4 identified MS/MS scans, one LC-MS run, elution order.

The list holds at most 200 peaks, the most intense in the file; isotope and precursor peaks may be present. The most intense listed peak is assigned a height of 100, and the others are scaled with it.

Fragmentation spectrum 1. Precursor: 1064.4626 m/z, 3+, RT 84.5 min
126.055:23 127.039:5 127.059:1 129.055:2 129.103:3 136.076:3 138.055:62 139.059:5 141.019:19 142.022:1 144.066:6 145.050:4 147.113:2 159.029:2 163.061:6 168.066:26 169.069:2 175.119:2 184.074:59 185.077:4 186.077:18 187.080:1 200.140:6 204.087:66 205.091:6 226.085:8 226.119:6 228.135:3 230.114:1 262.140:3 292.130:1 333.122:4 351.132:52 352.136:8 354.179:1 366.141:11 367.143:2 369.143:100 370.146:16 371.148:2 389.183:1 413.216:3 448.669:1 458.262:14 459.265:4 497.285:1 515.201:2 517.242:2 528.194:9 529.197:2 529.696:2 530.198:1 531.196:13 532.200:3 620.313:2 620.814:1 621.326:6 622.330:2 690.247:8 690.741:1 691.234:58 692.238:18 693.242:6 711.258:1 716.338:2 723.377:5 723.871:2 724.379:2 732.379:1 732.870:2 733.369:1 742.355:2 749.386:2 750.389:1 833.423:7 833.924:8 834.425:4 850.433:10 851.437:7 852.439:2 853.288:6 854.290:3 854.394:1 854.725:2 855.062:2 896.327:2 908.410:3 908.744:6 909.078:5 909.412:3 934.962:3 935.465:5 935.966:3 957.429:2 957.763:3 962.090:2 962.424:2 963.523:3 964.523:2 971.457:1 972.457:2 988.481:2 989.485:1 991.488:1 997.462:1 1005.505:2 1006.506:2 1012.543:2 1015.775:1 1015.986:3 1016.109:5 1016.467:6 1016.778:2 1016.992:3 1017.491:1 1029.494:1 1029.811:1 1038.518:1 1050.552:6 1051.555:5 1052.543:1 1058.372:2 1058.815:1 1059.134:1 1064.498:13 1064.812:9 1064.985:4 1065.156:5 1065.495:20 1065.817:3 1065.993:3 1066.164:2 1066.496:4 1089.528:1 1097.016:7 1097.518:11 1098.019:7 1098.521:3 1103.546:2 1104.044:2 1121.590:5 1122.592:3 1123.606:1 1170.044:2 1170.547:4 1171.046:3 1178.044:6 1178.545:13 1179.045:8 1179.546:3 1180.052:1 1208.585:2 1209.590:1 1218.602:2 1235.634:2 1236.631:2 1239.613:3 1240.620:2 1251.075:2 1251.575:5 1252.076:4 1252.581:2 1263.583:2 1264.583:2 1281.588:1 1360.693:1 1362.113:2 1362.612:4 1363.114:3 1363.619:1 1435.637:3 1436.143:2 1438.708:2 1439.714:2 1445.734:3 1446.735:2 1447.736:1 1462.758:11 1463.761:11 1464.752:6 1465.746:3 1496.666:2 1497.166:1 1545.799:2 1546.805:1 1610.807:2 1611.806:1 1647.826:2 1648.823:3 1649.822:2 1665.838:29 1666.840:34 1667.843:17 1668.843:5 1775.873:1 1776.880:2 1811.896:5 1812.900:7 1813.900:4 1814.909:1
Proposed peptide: NLN[Glycan:HexNAc3Hex6Fuc1]ASITQYPVDK via the M+1 peak
Probability correct: 90%
Close rivals: none
Ions assigned:
147.113: y1
262.140: y2
458.262: y4
621.326: y5
749.386: y6
850.433: y7
963.523: y8
1050.552: y9
1121.590: y10
1235.634: y11
228.135: b2
413.216: b4
1005.505: b9
129.103: y1-H2O
1218.602: y11-NH3
988.481: b9-NH3
200.140: a2
138.055: HexNAc fragment oxonium
144.066: HexNAc fragment oxonium
168.066: HexNAc-2H2O oxonium
186.077: HexNAc-H2O oxonium
204.087: HexNAc oxonium
366.141: HexHexNAc oxonium
528.194: Hex2HexNAc oxonium
833.423: Y1^2
934.962: Y2^2
1015.986: Y3^2
1097.016: Y4^2
1178.044: Y5^2
1462.758: Y0
1665.838: Y1
1811.896: Y1+Fuc
389.183: internal-QYP
136.076: imm Y
139.059: HexNAc fragment oxonium 13C
169.069: HexNAc-2H2O oxonium 13C
187.080: HexNAc-H2O oxonium 13C
205.091: HexNAc oxonium 13C
367.143: HexHexNAc oxonium 13C
459.265: y4 13C
529.197: Hex2HexNAc oxonium 13C
530.198: Hex2HexNAc oxonium 13C2
622.330: y5 13C
750.389: y6 13C
833.924: Y1^2 13C
834.425: Y1^2 13C2
851.437: y7 13C
852.439: y7 13C2
935.465: Y2^2 13C
935.966: Y2^2 13C2
964.523: y8 13C
989.485: b9-NH3 13C
1006.506: b9 13C
1051.555: y9 13C
1097.518: Y4^2 13C
1098.019: Y4^2 13C2
1098.521: Y4^2 13C3
1122.592: y10 13C
1178.545: Y5^2 13C
1179.045: Y5^2 13C2
1179.546: Y5^2 13C3
1236.631: y11 13C
1463.761: Y0 13C
1464.752: Y0 13C2
1465.746: Y0 13C3
1666.840: Y1 13C
1667.843: Y1 13C2
1668.843: Y1 13C3
1812.900: Y1+Fuc 13C
1813.900: Y1+Fuc 13C2
1814.909: Y1+Fuc 13C3

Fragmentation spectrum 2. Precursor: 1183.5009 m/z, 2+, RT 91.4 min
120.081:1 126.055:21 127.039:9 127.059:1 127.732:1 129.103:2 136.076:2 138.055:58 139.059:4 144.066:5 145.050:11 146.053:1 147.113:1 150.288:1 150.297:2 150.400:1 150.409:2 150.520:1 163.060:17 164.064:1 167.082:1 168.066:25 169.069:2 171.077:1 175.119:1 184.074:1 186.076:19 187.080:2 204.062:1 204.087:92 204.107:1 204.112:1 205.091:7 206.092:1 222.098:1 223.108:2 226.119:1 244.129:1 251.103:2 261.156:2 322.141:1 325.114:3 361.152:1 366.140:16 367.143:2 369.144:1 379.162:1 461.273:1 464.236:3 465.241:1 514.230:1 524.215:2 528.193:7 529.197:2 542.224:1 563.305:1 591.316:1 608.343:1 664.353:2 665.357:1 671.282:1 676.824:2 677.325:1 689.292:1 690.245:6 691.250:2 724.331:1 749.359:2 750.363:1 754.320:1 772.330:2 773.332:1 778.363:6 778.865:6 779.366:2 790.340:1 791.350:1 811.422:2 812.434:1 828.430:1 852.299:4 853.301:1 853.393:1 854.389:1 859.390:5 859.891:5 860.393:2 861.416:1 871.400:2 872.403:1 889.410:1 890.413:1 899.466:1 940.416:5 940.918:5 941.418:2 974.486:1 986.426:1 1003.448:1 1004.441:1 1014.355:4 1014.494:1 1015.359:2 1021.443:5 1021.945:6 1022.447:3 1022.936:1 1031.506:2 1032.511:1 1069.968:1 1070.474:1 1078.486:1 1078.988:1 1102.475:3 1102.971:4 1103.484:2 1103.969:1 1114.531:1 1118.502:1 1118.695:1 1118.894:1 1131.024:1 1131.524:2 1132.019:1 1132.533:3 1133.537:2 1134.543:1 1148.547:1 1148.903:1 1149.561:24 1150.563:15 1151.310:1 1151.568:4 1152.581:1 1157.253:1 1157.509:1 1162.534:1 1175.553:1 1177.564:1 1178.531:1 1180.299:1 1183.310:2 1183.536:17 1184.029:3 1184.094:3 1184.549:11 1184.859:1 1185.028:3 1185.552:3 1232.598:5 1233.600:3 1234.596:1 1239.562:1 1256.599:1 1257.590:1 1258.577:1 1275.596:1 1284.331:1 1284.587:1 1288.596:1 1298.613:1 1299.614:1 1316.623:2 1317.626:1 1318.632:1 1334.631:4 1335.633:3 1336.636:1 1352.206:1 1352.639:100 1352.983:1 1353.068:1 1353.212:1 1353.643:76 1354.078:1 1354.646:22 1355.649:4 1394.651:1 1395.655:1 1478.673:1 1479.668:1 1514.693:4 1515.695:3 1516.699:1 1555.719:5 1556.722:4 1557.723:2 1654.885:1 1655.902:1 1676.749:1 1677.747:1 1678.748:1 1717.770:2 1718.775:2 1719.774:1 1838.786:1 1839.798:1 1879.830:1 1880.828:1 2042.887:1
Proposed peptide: SYAGYFTVN[Glycan:HexNAc2Hex5]K
Probability correct: 90%
Close rivals: none
Ions assigned:
261.156: y2
608.343: y5
899.466: y8
251.103: b2
542.224: b5
790.340: b7
889.410: b8
129.103: y1-H2O
524.215: b5-H2O
772.330: b7-H2O
871.400: b8-H2O
223.108: a2
514.230: a5
861.416: a8
138.055: HexNAc fragment oxonium
144.066: HexNAc fragment oxonium
168.066: HexNAc-2H2O oxonium
186.076: HexNAc-H2O oxonium
204.087: HexNAc oxonium
366.140: HexHexNAc oxonium
528.193: Hex2HexNAc oxonium
676.824: Y1^2
778.363: Y2^2
859.390: Y3^2
940.416: Y4^2
1021.443: Y5^2
1149.561: Y0
1352.639: Y1
1555.719: Y2
1717.770: Y3
136.076: imm Y
139.059: HexNAc fragment oxonium 13C
169.069: HexNAc-2H2O oxonium 13C
187.080: HexNAc-H2O oxonium 13C
205.091: HexNAc oxonium 13C
206.092: HexNAc oxonium 13C2
367.143: HexHexNAc oxonium 13C
529.197: Hex2HexNAc oxonium 13C
677.325: Y1^2 13C
773.332: b7-H2O 13C
778.865: Y2^2 13C
779.366: Y2^2 13C2
791.350: b7 13C
859.891: Y3^2 13C
860.393: Y3^2 13C2
872.403: b8-H2O 13C
890.413: b8 13C
940.918: Y4^2 13C
941.418: Y4^2 13C2
1021.945: Y5^2 13C
1022.447: Y5^2 13C2
1150.563: Y0 13C
1151.568: Y0 13C2
1152.581: Y0 13C3
1556.722: Y2 13C
1557.723: Y2 13C2
1718.775: Y3 13C
1719.774: Y3 13C2

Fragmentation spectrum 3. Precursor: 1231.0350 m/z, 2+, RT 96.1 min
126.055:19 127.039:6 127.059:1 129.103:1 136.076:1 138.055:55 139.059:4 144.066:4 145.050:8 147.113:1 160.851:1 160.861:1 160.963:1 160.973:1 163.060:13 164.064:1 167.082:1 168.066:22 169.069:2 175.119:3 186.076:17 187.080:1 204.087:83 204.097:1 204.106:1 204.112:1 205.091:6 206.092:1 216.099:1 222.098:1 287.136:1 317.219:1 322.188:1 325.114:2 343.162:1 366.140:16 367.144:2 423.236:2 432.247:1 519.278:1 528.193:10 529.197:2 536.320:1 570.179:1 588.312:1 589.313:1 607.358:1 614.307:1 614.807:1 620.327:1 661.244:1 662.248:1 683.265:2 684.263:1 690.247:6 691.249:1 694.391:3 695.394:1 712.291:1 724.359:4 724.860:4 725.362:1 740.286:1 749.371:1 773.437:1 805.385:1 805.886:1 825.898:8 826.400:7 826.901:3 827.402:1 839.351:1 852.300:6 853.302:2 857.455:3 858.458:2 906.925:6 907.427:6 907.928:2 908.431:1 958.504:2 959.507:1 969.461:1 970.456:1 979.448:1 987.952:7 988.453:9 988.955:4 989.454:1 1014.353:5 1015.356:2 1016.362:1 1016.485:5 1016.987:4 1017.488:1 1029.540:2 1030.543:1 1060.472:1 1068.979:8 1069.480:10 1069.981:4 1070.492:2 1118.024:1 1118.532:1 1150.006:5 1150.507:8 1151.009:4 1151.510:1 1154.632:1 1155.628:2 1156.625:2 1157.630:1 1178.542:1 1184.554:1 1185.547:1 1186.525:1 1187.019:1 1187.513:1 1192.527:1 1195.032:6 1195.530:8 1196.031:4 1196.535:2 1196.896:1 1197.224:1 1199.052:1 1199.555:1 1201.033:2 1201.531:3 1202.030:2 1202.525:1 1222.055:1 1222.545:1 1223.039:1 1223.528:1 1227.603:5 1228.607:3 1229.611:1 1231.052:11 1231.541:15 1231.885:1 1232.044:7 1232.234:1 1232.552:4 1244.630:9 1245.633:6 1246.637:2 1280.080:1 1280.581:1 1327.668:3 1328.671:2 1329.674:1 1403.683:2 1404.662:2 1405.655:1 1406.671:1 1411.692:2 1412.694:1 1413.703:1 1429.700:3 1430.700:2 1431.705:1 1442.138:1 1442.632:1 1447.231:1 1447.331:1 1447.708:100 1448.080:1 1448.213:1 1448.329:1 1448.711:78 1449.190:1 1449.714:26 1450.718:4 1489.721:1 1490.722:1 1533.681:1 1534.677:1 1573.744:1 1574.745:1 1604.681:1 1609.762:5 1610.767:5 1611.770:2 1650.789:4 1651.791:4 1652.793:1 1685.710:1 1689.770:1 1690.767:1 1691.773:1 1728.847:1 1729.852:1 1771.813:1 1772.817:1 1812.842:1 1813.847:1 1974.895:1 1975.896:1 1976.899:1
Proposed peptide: TN[Glycan:HexNAc2Hex5]ATYSALTFR
Probability correct: 90%
Close rivals: none
Ions assigned:
175.119: y1
423.236: y3
536.320: y4
607.358: y5
694.391: y6
857.455: y7
958.504: y8
1029.540: y9
138.055: HexNAc fragment oxonium
144.066: HexNAc fragment oxonium
168.066: HexNAc-2H2O oxonium
186.076: HexNAc-H2O oxonium
204.087: HexNAc oxonium
366.140: HexHexNAc oxonium
528.193: Hex2HexNAc oxonium
724.359: Y1^2
825.898: Y2^2
906.925: Y3^2
987.952: Y4^2
1068.979: Y5^2
1244.630: Y0
1447.708: Y1
1650.789: Y2
287.136: internal-NAT
139.059: HexNAc fragment oxonium 13C
169.069: HexNAc-2H2O oxonium 13C
187.080: HexNAc-H2O oxonium 13C
367.144: HexHexNAc oxonium 13C
529.197: Hex2HexNAc oxonium 13C
695.394: y6 13C
724.860: Y1^2 13C
725.362: Y1^2 13C2
826.400: Y2^2 13C
826.901: Y2^2 13C2
827.402: Y2^2 13C3
858.458: y7 13C
907.427: Y3^2 13C
907.928: Y3^2 13C2
908.431: Y3^2 13C3
959.507: y8 13C
988.453: Y4^2 13C
988.955: Y4^2 13C2
989.454: Y4^2 13C3
1030.543: y9 13C
1069.480: Y5^2 13C
1069.981: Y5^2 13C2
1070.492: Y5^2 13C3
1245.633: Y0 13C
1246.637: Y0 13C2
1651.791: Y2 13C
1652.793: Y2 13C2

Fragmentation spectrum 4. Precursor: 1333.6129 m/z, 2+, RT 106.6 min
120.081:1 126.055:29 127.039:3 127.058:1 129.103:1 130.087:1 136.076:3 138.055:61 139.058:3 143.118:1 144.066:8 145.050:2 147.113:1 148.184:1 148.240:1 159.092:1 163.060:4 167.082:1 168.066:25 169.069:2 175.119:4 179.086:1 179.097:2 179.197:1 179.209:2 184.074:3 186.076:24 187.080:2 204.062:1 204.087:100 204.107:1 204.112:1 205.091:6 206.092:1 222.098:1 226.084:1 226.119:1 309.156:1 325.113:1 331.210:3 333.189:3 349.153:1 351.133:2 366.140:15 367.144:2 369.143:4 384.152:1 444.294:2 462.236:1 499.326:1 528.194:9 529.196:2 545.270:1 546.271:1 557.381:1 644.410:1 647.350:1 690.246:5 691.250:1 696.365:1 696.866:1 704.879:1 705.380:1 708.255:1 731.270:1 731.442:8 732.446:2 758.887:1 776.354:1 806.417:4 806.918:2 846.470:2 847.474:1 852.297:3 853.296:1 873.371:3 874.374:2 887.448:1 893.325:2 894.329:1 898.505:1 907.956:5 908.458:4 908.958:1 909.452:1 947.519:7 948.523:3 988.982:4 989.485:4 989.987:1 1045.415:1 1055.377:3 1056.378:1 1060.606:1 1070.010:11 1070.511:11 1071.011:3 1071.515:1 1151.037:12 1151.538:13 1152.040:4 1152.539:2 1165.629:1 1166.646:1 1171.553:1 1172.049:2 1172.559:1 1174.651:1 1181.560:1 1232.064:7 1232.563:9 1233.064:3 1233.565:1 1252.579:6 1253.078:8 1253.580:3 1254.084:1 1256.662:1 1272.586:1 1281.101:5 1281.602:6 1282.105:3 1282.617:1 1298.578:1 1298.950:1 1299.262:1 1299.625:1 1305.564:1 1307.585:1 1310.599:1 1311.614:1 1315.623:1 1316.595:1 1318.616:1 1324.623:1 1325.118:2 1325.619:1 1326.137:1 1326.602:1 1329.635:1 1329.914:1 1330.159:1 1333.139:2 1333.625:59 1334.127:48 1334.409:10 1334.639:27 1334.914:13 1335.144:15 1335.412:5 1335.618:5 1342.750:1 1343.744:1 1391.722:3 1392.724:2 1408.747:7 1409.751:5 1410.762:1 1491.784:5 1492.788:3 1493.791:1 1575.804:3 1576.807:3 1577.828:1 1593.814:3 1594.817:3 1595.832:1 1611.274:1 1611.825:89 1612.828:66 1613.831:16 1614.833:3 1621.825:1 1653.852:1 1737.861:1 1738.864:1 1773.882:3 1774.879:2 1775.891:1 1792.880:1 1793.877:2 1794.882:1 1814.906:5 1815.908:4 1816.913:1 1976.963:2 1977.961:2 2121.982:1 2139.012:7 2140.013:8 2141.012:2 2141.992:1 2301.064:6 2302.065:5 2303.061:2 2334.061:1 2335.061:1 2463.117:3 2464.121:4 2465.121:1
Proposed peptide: YANITDSSIIGVR with an N-glycan of about 1257 Da, composition not settled
Probability correct: 90%
Close rivals: none
Ions assigned:
175.119: y1
331.210: y3
444.294: y4
731.442: y7
846.470: y8
947.519: y9
1060.606: y10
545.270: b5-H2O
138.055: HexNAc fragment oxonium
144.066: HexNAc fragment oxonium
168.066: HexNAc-2H2O oxonium
186.076: HexNAc-H2O oxonium
204.087: HexNAc oxonium
366.140: HexHexNAc oxonium
528.194: Hex2HexNAc oxonium
806.417: Y1^2
907.956: Y2^2
988.982: Y3^2
1070.010: Y4^2
1151.037: Y5^2
1408.747: Y0
1611.825: Y1
1814.906: Y2
1976.963: Y3
2139.012: Y4
2301.064: Y5
136.076: imm Y
139.058: HexNAc fragment oxonium 13C
169.069: HexNAc-2H2O oxonium 13C
187.080: HexNAc-H2O oxonium 13C
205.091: HexNAc oxonium 13C
206.092: HexNAc oxonium 13C2
367.144: HexHexNAc oxonium 13C
529.196: Hex2HexNAc oxonium 13C
546.271: b5-H2O 13C
732.446: y7 13C
806.918: Y1^2 13C
847.474: y8 13C
908.458: Y2^2 13C
908.958: Y2^2 13C2
948.523: y9 13C
989.485: Y3^2 13C
989.987: Y3^2 13C2
1070.511: Y4^2 13C
1071.011: Y4^2 13C2
1071.515: Y4^2 13C3
1151.538: Y5^2 13C
1152.040: Y5^2 13C2
1152.539: Y5^2 13C3
1409.751: Y0 13C
1410.762: Y0 13C2
1612.828: Y1 13C
1613.831: Y1 13C2
1614.833: Y1 13C3
1815.908: Y2 13C
1816.913: Y2 13C2
1977.961: Y3 13C
2140.013: Y4 13C
2141.012: Y4 13C2
2302.065: Y5 13C
2303.061: Y5 13C2

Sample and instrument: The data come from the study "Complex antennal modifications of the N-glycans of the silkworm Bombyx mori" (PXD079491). Taxonomy: Bombyx mori. The sample: extract: HILIC glycopeptide enrichment, trypsin in-solution digest. Digestion was done with trypsin. The fragmentation method was HCD, and the measurements were made on Q Exactive HF.